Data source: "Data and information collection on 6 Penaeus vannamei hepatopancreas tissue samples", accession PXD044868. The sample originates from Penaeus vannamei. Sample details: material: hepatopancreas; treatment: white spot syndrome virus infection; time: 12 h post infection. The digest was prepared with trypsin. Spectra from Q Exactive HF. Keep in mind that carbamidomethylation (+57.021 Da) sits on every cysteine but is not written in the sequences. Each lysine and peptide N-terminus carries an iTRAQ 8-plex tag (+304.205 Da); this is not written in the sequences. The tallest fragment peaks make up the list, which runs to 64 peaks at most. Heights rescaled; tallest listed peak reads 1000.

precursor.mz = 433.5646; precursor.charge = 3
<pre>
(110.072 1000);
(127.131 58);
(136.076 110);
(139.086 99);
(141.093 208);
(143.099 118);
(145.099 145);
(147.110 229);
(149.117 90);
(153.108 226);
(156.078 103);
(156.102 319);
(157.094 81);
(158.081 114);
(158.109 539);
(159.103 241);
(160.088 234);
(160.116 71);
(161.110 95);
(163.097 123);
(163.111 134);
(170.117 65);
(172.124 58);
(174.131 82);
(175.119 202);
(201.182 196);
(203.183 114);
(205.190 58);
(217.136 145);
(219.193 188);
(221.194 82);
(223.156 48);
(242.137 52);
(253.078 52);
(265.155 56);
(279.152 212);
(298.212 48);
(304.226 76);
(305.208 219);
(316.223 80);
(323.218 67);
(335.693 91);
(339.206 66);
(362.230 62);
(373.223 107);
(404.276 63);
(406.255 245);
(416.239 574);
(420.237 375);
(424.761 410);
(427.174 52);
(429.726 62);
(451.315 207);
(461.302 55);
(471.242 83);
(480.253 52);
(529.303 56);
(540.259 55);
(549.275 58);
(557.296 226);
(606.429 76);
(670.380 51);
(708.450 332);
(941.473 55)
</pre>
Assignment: DHIMGTHIA
P(correct): 0.25
Runners-up: none
Observed mass: 1297.672 Da
Assignments:
110.072 immonium H
279.152 b2(2+)
335.693 b3(2+)
420.237 b1
427.174 int MGTH
429.726 b5(2+)
471.242 b6-H2O(2+)
529.303 a2
557.296 b2
670.380 b3
941.473 b6-H2O